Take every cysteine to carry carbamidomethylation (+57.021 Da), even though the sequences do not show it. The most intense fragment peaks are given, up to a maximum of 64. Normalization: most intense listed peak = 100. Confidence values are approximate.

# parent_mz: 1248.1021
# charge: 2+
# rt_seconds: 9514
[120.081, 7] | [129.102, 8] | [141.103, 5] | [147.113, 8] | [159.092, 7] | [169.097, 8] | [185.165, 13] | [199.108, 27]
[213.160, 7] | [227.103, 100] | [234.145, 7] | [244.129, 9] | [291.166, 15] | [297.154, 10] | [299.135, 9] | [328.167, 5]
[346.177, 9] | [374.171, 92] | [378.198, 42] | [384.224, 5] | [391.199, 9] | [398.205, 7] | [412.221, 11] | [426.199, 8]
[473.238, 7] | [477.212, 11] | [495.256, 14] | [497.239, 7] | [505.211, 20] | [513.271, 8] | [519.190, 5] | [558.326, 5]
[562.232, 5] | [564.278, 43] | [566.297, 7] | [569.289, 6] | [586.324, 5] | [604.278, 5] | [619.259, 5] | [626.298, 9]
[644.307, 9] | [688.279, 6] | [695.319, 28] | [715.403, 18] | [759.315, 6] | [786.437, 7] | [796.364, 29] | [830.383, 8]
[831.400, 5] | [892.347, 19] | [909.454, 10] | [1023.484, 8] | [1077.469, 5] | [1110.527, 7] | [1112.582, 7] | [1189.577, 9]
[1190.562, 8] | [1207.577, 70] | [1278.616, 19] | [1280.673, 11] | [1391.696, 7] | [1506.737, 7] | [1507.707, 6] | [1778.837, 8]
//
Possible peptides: {"VLPEFMGGSADLAPSNLTMWSGSK": "99%"}
Modifications: none | Precursor mass error: +1.0 ppm | Backbone bonds with an ion: 18 of 23 | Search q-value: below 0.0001 | Source protein: Transketolase (tktA, B4EUH6) | Protein's organism: Proteus mirabilis | Order not shown by the fragments: V1-L2, P3-F5, S9-A10
Peak labels: 120.081 (imm. F), 129.102 (y1-H2O), 141.103 (AP-CO internal), 147.113 (y1), 159.092 (imm. W), 169.097 (AP internal), 185.165 (a2), 199.108 (PE-CO internal), 213.160 (b2), 227.103 (PE internal), 234.145 (y2), 291.166 (y3), 299.135 (PSN internal), 328.167 (LTM-H2O internal), 346.177 (LTM internal), 374.171 (PEF internal), 378.198 (y4), 412.221 (PSNL internal), 505.211 (PEFM internal), 558.326 (a5), 562.232 (PEFMG internal), 564.278 (y5), 586.324 (b5), 619.259 (PEFMGG internal), 644.307 (PSNLTM internal), 695.319 (y6), 796.364 (y7), 831.400 (b8), 909.454 (y8), 1023.484 (y9), 1110.527 (y10), 1189.577 (y11-H2O), 1190.562 (y11-NH3), 1207.577 (y11), 1278.616 (y12), 1391.696 (y13), 1506.737 (y14), 1778.837 (y18)

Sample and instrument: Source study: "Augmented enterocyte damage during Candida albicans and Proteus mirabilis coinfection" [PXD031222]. The study's record names Candida albicans and Proteus mirabilis HI4320. Cleaved with trypsin. For these measurements the instrument was Q Exactive HF.